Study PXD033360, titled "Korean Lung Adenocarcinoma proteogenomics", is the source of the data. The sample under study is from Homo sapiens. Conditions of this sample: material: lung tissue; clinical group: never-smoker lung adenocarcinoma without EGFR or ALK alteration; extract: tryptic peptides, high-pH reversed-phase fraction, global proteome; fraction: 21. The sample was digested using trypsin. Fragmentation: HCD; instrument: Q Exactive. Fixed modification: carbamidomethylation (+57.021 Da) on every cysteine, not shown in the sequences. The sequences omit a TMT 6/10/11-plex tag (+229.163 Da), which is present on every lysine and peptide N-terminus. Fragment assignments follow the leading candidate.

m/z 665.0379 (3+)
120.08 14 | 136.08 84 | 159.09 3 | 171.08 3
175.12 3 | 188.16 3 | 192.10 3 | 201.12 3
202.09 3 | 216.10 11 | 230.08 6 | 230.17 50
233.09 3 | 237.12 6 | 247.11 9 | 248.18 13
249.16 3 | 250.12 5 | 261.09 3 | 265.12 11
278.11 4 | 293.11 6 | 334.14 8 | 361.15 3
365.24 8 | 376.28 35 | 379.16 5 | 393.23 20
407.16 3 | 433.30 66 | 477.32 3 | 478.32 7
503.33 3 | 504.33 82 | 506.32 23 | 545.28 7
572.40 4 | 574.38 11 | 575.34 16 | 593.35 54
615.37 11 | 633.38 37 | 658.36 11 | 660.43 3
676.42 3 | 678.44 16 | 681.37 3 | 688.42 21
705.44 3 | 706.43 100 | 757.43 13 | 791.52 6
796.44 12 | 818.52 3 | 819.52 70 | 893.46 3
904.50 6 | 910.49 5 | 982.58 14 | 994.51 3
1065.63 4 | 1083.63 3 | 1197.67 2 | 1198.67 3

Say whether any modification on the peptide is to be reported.
No.

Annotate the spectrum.
376.28: y1 +K, 433.30: y2 +G, 504.33: y3 +A, 633.38: y4 +E, 796.44: y5 +Y, 910.49: y6 +N, 393.23: b1 +Y, 506.32: b2 +I, 593.35: b3 +S, 706.43: b4 +L, 819.52: b5 +I, 982.58: b6 +Y, 1083.63: b7 +T, 1197.67: b8 +N, 615.37: y4-H2O, 893.46: y6-NH3, 994.51: y7-NH3, 575.34: b3-H2O, 688.42: b4-H2O, 1065.63: b7-H2O, 365.24: a1, 478.32: a2, 678.44: a4, 791.52: a5, 201.12: internal-IS, 216.10: internal-TN, 237.12: internal-YT-CO, 247.11: internal-YT-H2O, 250.12: internal-NY-CO, 265.12: internal-YT, 278.11: internal-NY, 293.11: internal-YE, 361.15: internal-YTN-H2O, 379.16: internal-YTN, 407.16: internal-NYE, 136.08: Y immonium, 230.17: tag ion, 1198.67: b8 13C

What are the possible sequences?
YISLIYTNYEAGK
Probability: 99%

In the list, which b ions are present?
b1, b2, b3, b4, b5, b6, b7 and b8.

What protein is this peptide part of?
Glutathione S-transferase P (GSTP1, P09211), residues 104 to 116.